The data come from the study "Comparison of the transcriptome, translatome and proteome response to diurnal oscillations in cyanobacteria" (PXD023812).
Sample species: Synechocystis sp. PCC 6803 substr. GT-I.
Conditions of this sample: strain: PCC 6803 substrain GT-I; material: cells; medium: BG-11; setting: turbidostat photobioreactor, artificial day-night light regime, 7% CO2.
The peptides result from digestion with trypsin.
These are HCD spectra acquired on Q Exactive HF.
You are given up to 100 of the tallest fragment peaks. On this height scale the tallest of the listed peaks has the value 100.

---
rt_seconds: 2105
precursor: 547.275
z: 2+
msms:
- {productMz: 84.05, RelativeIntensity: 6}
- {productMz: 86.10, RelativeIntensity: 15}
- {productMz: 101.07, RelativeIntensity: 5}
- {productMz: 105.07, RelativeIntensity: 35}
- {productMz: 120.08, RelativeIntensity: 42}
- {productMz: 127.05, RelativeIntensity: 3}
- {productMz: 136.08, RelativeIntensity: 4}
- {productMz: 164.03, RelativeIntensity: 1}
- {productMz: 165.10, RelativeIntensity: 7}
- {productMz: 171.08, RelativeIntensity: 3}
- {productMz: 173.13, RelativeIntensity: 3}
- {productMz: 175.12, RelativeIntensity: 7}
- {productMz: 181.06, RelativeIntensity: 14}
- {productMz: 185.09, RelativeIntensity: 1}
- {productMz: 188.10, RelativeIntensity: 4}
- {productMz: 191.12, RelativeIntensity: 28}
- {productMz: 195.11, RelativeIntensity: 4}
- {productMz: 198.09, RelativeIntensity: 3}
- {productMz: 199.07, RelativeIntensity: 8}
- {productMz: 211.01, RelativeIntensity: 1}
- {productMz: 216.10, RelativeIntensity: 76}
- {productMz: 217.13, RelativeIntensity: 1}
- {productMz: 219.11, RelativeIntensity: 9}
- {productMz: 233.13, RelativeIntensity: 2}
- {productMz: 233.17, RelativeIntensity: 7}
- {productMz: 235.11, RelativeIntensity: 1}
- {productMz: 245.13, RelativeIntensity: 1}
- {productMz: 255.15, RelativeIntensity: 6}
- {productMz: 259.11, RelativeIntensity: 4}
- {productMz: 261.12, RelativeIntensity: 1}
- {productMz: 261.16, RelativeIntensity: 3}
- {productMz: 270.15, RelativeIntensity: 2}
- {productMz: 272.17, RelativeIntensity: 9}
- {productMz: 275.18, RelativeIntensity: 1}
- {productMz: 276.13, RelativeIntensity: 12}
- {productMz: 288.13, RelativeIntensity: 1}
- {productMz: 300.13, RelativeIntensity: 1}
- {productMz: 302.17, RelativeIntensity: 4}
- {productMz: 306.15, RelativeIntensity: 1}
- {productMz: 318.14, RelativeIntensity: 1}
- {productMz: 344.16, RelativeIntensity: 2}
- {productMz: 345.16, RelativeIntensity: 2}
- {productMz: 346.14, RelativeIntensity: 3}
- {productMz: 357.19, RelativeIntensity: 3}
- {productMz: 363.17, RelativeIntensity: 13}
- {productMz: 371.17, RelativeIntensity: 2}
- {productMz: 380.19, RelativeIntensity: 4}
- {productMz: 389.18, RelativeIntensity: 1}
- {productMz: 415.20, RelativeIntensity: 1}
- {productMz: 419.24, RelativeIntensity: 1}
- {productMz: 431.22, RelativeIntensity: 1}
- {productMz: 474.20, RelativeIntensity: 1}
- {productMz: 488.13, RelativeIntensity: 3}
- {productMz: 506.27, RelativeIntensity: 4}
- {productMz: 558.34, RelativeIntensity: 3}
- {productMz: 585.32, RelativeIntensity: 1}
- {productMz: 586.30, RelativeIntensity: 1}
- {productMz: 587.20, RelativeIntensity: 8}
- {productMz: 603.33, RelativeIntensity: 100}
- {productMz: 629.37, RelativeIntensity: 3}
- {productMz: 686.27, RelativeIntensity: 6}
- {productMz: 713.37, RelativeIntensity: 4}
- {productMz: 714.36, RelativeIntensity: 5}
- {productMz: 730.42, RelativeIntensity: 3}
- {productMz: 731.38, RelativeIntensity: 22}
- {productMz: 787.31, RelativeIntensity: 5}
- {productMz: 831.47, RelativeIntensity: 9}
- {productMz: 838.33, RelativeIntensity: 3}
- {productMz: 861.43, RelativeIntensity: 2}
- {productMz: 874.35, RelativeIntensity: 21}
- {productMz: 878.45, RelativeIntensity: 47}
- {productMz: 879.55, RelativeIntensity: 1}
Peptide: SQFQPSFPR [almost certain]
Elemental formula: C50H72N14O14
Calculated mass: 1092.5352 Da
Matched intensity: 63%
Protein match: Slr7012 protein (slr7012, Q6ZEI6)
Neutral mass: 1092.535 Da
Order taken from the database: S1-Q2
Annotation: 603.33 -> y5; 216.10 -> b2; 878.45 -> y7; 120.08 -> imm F; 731.38 -> y6; 363.17 -> b3; 276.13 -> QF internal; 272.17 -> y2; 199.07 -> b2-NH3; 175.12 -> y1; 255.15 -> y2-NH3; 84.05 -> imm Q-NH3; 714.36 -> y6-NH3; 101.07 -> imm Q; 506.27 -> y4; 302.17 -> y5^2+; 713.37 -> y6-H2O; 188.10 -> a2; 357.19 -> y6-H2O^2+; 346.14 -> b3-NH3; 198.09 -> b2-H2O; 861.43 -> y7-NH3; 345.16 -> b3-H2O; 185.09 -> PS internal; 586.30 -> y5-NH3; 474.20 -> b4-NH3; 245.13 -> y4-NH3^2+; 431.22 -> y7-NH3^2+; 419.24 -> y3; 235.11 -> SF internal; 585.32 -> y5-H2O